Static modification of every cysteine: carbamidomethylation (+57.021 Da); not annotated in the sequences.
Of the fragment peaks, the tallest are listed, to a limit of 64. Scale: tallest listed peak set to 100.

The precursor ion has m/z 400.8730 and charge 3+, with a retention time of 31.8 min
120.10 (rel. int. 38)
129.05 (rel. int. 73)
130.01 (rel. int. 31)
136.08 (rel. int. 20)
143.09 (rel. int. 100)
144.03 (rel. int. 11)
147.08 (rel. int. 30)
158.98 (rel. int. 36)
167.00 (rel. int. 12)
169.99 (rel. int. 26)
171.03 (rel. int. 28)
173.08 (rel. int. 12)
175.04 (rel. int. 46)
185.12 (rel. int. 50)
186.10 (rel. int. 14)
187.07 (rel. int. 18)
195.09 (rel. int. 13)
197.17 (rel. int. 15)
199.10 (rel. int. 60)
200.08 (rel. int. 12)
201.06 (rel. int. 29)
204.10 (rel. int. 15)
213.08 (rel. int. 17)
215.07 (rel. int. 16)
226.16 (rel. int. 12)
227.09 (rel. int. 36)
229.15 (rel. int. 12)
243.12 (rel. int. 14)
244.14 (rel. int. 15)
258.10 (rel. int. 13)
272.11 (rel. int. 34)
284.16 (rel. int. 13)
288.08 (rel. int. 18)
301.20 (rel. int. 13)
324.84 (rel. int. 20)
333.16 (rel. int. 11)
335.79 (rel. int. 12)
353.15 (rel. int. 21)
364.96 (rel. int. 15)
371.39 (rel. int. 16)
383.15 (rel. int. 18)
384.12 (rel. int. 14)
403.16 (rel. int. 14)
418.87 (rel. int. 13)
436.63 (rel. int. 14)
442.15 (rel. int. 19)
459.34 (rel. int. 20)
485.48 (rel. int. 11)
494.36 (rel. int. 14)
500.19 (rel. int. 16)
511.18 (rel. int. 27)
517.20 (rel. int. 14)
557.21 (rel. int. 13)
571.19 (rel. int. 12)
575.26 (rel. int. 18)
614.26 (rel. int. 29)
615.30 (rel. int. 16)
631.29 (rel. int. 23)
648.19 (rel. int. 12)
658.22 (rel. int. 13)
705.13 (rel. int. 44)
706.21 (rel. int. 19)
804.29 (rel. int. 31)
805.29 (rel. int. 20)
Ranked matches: {"ELQNFDGIHK": "45%", "ELQNFDGLHK": "45%"}
Leucine and isoleucine cannot be told apart here.
Measured neutral mass: 1199.597 Da
Ions assigned (best match): y1 147.08, y2 284.16, y3²⁺ 199.10, b2 243.12, b7 804.29, b8²⁺ 459.34, y1-H2O 129.05, b3-H2O 353.15, a2 215.07, Imm-F 120.10, b7 13C 805.29

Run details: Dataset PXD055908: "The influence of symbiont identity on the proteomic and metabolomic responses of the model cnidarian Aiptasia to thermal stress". This sample is of Exaiptasia diaphana origin. Sample conditions: material: host tissue fraction (symbionts removed). For digestion, trypsin was used. Recorded with HCD fragmentation (instrument: Orbitrap Fusion Lumos). The fragment scans are low resolution (about ±0.5 m/z).